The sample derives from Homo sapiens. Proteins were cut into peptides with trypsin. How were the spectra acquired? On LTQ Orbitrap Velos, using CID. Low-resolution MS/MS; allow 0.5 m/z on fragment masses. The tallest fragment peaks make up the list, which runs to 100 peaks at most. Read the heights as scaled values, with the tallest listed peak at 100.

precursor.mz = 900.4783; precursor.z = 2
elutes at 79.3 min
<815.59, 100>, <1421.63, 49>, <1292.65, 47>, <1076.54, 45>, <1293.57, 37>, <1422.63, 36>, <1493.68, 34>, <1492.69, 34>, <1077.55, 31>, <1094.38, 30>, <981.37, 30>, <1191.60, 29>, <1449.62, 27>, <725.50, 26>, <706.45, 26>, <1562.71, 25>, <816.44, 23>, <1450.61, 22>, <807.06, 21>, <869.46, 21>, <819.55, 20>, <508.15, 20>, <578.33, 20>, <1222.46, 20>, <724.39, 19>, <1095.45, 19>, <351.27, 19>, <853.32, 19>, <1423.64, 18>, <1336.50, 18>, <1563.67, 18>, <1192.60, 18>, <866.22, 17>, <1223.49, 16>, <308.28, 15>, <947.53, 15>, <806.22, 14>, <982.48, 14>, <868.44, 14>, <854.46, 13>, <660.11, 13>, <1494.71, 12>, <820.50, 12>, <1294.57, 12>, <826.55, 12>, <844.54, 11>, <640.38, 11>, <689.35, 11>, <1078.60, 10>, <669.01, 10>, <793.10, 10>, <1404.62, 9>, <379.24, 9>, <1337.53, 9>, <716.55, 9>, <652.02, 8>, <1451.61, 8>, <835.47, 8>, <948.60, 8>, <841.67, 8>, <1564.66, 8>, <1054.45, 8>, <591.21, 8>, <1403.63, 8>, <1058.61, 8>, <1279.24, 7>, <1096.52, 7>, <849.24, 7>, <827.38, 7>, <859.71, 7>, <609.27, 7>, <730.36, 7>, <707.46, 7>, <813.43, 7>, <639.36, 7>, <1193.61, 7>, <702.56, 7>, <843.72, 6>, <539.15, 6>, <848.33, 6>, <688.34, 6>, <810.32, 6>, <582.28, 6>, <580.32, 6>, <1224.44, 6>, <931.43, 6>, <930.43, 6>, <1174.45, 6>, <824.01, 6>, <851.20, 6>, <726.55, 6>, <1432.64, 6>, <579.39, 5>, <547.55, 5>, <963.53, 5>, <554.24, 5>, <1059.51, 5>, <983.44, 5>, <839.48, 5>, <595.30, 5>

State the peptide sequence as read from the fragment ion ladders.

Taking the precursor at m/z 900.4783 with its charge of 2+, we get a neutral mass of 1798.942 Da.

Take water plus a proton (19.018) as the start and read the y series from the C-terminus:
y? 351.27: +332.25 = residues left unassigned
y? 578.33: +227.06 = a gap consistent with A + R, or K/Q + V, or L/I + N
y? 706.45: +128.12 = K/Q
y? 819.55: +113.10 = L/I
y? 947.53: +127.98 = K/Q
y? 1076.54: +129.01 = E
y? 1191.60: +115.06 = D
y? 1292.65: +101.05 = T
y? 1421.63: +128.98 = E
y? 1492.69: +71.06 = A
Remainder from the last y ion to MH+: 307.26 = a gap consistent with C(+57.02) + F, or C(+57.02) + M(+15.99)

b ions in order from the N-terminus, measured from a proton (1.007):
b? 379.24: +378.23 = residues left unassigned
b? 508.15: +128.91 = E
b? 609.27: +101.12 = T
b? 724.39: +115.12 = D
b? 853.32: +128.93 = E
b? 981.37: +128.05 = K/Q
b? 1094.38: +113.01 = L/I
b? 1222.46: +128.08 = K/Q
b? 1336.50: +114.04 = N
b? 1449.62: +113.12 = L/I
b? 1562.71: +113.09 = L/I
Going from the last b ion to the whole peptide (MH+ minus water): 219.23 = residues left unassigned

Putting the steps together: {307.26}AETDE(K/Q)L(K/Q)NLL{219.23}. This is not a full sequence. L = Leu or Ile.

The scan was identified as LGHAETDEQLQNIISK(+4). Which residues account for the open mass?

- LGH: calculated 307.164, observed 307.26
- SK(+4): calculated 219.152, observed 219.23
Total: 1798.936 Da calculated, 1798.942 Da from the precursor.

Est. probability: 99%
Identified fragments: y14²⁺ = 815.59; y12 = 1421.63; y11 = 1292.65; y9 = 1076.54; y11 isotope = 1293.57; y12 isotope = 1422.63; y13 isotope = 1493.68; y13 = 1492.69; y9 isotope = 1077.55; b10 = 1094.38; b9 = 981.37; y10 = 1191.60; b13 = 1449.62; b13²⁺ = 725.50; y6 = 706.45; b14 = 1562.71; b13 isotope = 1450.61; y7 = 819.55; b5 = 508.15; y5 = 578.33; b11 = 1222.46; b7 = 724.39; b10 isotope = 1095.45; y3 = 351.27; b8 = 853.32; b12 = 1336.50; b14 isotope = 1563.67; y10 isotope = 1192.60; b11 isotope = 1223.49; y8 = 947.53; b9 isotope = 982.48; b8 isotope = 854.46; y7 isotope = 820.50; y6-NH3 = 689.35; y12-NH3 = 1404.62; b4 = 379.24; b12 isotope = 1337.53; y8 isotope = 948.60; b6-H2O = 591.21; y12-H2O = 1403.63; y9-H2O = 1058.61; b6 = 609.27; y6 isotope = 707.46; y6-H2O = 688.34; y8-NH3 = 930.43; b13-NH3 = 1432.64; y5 isotope = 579.39